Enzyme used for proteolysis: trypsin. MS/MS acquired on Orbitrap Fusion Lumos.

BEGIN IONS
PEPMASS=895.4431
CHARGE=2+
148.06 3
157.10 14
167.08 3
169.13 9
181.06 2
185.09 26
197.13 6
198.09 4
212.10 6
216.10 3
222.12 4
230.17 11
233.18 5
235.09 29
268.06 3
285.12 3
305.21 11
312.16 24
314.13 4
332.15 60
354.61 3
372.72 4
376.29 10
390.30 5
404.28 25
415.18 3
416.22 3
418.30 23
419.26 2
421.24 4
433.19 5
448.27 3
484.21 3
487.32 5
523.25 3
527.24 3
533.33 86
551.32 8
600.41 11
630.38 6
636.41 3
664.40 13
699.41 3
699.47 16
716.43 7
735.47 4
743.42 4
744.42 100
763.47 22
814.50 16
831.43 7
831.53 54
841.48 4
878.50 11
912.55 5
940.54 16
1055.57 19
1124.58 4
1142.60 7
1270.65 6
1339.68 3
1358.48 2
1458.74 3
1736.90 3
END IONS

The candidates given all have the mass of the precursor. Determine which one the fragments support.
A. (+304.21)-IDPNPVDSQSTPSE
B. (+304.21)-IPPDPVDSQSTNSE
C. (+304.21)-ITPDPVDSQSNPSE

A, namely (+304.21)-IDPNPVDSQSTPSE. b and y ions matched to peaks: 14 for A, 3 for B and 5 for C.

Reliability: 0.99
Assignments: 148.06: y1, 157.10: internal-PS-CO, 167.08: internal-PS-H2O, 169.13: internal-PV-CO, 185.09: internal-PS, 197.13: internal-PV, 198.09: internal-SQ-H2O, 212.10: internal-PN, 216.10: internal-SQ, 235.09: y2, 305.21: whole tag, 312.16: internal-PVD, 314.13: y3-H2O, 332.15: y3, 390.30: a1, 415.18: y4-H2O, 418.30: b1, 433.19: y4, 523.25: internal-PNPVD, 527.24: internal-PVDSQ, 533.33: b2, 630.38: b3, 716.43: a4, 744.42: b4, 841.48: b5, 912.55: a6, 940.54: b6, 1055.57: b7, 1124.58: b8-H2O, 1142.60: b8, 1270.65: b9, 1339.68: b10-H2O, 1458.74: b11